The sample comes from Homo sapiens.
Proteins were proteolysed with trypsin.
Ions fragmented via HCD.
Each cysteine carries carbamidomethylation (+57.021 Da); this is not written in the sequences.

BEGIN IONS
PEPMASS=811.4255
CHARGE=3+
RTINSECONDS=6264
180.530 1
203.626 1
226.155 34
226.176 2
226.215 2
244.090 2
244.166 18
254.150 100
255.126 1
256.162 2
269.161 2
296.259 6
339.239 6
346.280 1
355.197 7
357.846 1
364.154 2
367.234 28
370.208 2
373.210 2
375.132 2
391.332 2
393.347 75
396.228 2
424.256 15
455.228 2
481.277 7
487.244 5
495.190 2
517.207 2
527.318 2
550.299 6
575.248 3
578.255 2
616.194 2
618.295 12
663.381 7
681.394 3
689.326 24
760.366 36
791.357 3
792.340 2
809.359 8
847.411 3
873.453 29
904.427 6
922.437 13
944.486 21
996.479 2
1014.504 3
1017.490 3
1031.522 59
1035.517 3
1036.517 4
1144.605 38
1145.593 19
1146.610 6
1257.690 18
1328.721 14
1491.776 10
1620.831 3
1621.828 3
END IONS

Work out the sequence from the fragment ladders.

The neutral mass of the precursor (m/z 811.4255, 3+) is 2431.255 Da.

y ladder as read from the C-terminus, with water plus a proton (19.018) as the base:
y2 244.166: +225.148 = a gap consistent with K + P
y3 373.210: +129.044 = E
y4 487.244: +114.034 = N
y5 618.295: +131.051 = M
y6 689.326: +71.031 = A
y7 760.366: +71.040 = A
y8 873.453: +113.087 = L/I
y9 944.486: +71.033 = A
y10 1031.522: +87.036 = S
y11 1144.605: +113.083 = L/I
y12 1257.690: +113.085 = L/I
y13 1328.721: +71.031 = A
y14 1491.776: +163.055 = Y
y15 1620.831: +129.055 = E
Last y ion to whole peptide (MH+): 811.43 = an unassigned stretch

Stepping through the b ions from the N-terminus, beginning from a proton (1.007):
b2 254.150: +253.143 = a gap consistent with P + R
b3 367.234: +113.084 = L/I
b4 424.256: +57.022 = G
b5 481.277: +57.021 = G
b7 681.394: +200.117 = a gap consistent with L/I + S, or T + V

Between the cleavages of b 681.394 and y 1620.831, by the precursor mass: 131.04 = M

These singly charged ions give only part of the sequence: [gap 253.143]LGG[gap 200.117]MEYALLSALAAMNE[gap 225.148]. Mass does not tell L from I, so L stands for either.

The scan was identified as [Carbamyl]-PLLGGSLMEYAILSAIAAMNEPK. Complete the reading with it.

Gap 253.143 -> [Carbamyl]-PL (253.143)
Gap 200.117 -> SL (200.116)
Gap 225.148 -> PK (225.148)
Total: 2431.249 Da calculated, 2431.255 Da from the precursor.

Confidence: confident, 99%
Assigned peaks: 244.166 = y2 +PK | 373.210 = y3 +E | 487.244 = y4 +N | 618.295 = y5 +M | 689.326 = y6 +A | 760.366 = y7 +A | 873.453 = y8 +I | 944.486 = y9 +A | 1031.522 = y10 +S | 1144.605 = y11 +L | 1257.690 = y12 +I | 1328.721 = y13 +A | 1491.776 = y14 +Y | 1620.831 = y15 +E | 1146.610 = y22++ | 254.150 = b2 +[Carbamyl]-PL | 367.234 = b3 +L | 424.256 = b4 +G | 481.277 = b5 +G | 681.394 = b7 +SL | 355.197 = y3-H2O | 1014.504 = y10-NH3 | 550.299 = b6-H2O | 663.381 = b7-H2O | 226.155 = a2 | 339.239 = a3 | 375.132 = int MNE | 495.190 = int MEYA | 1621.828 = y15 isotope